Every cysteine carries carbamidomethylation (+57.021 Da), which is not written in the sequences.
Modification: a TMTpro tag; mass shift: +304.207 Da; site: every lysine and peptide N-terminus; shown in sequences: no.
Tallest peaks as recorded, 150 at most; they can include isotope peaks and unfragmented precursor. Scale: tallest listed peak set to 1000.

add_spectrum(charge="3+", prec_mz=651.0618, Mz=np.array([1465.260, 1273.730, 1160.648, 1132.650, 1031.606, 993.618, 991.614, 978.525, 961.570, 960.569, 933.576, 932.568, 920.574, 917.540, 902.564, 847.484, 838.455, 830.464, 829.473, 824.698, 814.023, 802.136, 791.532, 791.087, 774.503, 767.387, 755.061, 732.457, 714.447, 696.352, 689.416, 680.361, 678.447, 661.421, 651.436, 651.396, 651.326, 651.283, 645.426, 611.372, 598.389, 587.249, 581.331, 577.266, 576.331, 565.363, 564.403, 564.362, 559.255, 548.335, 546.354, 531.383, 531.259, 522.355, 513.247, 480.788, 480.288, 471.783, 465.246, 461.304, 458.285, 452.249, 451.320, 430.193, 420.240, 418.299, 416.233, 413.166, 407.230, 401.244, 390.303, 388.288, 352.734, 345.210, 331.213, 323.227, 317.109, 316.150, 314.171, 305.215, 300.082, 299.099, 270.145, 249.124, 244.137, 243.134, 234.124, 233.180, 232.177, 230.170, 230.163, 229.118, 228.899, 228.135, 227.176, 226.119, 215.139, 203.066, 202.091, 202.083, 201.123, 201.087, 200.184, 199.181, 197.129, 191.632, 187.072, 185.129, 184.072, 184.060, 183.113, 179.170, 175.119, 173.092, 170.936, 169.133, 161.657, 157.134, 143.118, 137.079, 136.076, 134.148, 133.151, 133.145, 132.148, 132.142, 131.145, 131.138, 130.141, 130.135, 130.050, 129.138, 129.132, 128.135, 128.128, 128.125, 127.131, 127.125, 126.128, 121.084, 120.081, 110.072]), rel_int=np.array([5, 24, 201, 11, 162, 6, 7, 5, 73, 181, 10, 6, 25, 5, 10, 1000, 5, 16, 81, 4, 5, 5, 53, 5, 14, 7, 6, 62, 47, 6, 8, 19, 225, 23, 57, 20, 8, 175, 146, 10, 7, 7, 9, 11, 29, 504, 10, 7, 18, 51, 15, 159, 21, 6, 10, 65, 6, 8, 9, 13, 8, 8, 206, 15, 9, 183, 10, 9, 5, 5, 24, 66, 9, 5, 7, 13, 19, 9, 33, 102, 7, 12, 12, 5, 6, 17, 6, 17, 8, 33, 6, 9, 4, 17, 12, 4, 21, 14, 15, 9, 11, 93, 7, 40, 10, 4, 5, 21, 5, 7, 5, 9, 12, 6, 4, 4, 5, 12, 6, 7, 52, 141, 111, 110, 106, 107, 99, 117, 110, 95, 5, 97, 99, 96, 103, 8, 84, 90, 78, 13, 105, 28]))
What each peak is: reporter ion = 126.128, reporter ion = 127.125, reporter ion = 127.131, reporter ion = 128.125, reporter ion = 128.128, reporter ion = 128.135, reporter ion = 129.132, reporter ion = 129.138, reporter ion = 130.135, reporter ion = 130.141, reporter ion = 131.138, reporter ion = 131.145, reporter ion = 132.142, reporter ion = 132.148, reporter ion = 133.145, reporter ion = 133.151, reporter ion = 134.148, int. LA-CO = 157.134, int. AE-CO = 173.092, int. NS-H2O = 184.072, int. LA = 185.129, int. LI-CO = 199.181, int. LI-CO+i = 200.184, int. AE = 201.087, int. DL-CO = 201.123, int. NS = 202.083, int. AE+i = 202.091, int. SD = 203.066, int. EL-CO = 215.139, int. LI = 227.176, int. LN = 228.135, int. DL = 229.118, int. EL = 243.134, int. EL+i = 244.137, int. NSD-H2O = 299.099, whole tag = 305.215, int. LAE = 314.171, int. SDL = 316.150, int. NSD = 317.109, y3-NH3(2+) = 331.213, a1 = 390.303, b1 = 418.299, int. LNSD = 430.193, y1 = 451.320, b2 = 531.383, y2-NH3 = 548.335, y2 = 565.363, b3 = 645.426, y3-NH3 = 661.421, y3 = 678.447, b4-H2O = 714.447, b4 = 732.457, y4-NH3 = 774.503, y4 = 791.532, b5-H2O = 829.473, b5-NH3 = 830.464, b5 = 847.484, y5-H2O = 902.564, y5 = 920.574, a6 = 932.568, b6 = 960.569, b6+i = 961.570, y6 = 991.614, b7 = 1031.606, a8 = 1132.650, b8 = 1160.648, b9 = 1273.730
Candidates, best first:
* LLNSDLAELINK (high)
Mods: only the fixed ones
Chemical formula: C75[13C]14H153N17[15N]4O26
Calculated mass: 1950.1647 Da
Protein match: Focal adhesion kinase 1 (PTK2, A0A9F2QWC1)
Protein's organism: Python bivittatus
Observed mass: 1950.164 Da

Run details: Organism of origin: Python bivittatus. Experimental condition: material: heart ventricle tissue; mixed: pooled feeding timepoints (TMT multiplex). The sample was digested using trypsin. Acquisition instrument: Q Exactive HF-X. The peak lists were processed by MaxQuant, which moves fragments of known charge to their 1+ m/z.